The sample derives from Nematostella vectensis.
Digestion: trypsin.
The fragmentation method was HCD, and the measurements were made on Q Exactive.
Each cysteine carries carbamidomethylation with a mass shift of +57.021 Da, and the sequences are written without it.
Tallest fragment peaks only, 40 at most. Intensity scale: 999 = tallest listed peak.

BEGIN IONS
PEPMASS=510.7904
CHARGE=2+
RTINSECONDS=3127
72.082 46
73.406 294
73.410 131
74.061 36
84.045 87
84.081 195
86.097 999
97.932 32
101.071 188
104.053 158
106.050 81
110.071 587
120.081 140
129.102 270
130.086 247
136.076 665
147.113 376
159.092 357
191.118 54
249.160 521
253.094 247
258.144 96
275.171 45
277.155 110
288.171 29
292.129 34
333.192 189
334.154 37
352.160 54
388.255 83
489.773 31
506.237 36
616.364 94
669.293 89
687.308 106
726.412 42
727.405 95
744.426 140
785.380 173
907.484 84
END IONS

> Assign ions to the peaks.
| m/z | ion |
|---|---|
| 147.113 | y1 +K |
| 275.171 | y2 +Q |
| 388.255 | y3 +I |
| 616.364 | y5 +EV |
| 744.426 | y6 +Q |
| 907.484 | y7 +Y |
| 277.155 | b2 +IY |
| 129.102 | y1-H2O |
| 130.086 | y1-NH3 |
| 258.144 | y2-NH3 |
| 726.412 | y6-H2O |
| 727.405 | y6-NH3 |
| 249.160 | a2 |
| 292.129 | internal YQ |
| 72.082 | immonium V |
| 84.045 | immonium E-H2O |
| 84.081 | immonium K-NH3 |
| 86.097 | immonium L/I |
| 101.071 | immonium Q |
| 136.076 | immonium Y |

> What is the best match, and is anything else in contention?
  IYQEVIQK	confident